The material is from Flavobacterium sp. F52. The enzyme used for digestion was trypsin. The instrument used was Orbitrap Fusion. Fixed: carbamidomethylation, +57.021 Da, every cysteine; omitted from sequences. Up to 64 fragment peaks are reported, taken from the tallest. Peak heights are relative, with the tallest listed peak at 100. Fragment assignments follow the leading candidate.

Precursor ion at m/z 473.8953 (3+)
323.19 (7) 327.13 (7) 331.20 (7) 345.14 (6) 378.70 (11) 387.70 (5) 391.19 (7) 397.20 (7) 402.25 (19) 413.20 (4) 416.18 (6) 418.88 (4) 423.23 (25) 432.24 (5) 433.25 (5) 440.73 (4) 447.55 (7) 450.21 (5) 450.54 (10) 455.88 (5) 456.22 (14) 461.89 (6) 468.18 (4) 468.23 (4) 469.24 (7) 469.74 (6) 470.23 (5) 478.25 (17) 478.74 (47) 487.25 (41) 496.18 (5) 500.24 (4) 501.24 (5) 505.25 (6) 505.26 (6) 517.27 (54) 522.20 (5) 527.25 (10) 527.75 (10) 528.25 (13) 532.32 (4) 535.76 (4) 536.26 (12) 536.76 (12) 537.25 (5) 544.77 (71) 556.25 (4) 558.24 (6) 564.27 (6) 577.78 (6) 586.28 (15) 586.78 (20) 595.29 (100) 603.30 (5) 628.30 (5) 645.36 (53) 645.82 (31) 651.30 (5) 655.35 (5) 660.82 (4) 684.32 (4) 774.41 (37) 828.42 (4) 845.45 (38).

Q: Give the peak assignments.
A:
y3	402.25
y4	517.27
y5	645.36
y5++	323.19
y6	774.41
y6++	387.70
y7	845.45
y7++	423.23
y8++	487.25
y9++	544.77
y10++	595.29
y10+++	397.20
y11++	645.82
y4-NH3	500.24
y6-H2O++	378.70
y7-NH3	828.42
y8-H2O++	478.25
y8-NH3++	478.74
y9-H2O++	535.76
y9-NH3++	536.26
y10-H2O++	586.28
y10-NH3++	586.78
TDQ-H2O internal	327.13
TDQ internal	345.14
TDQA internal	416.18
y9-NH3++ iso1	536.76

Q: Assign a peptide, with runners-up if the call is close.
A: ETTDQAEKDNIR (99%)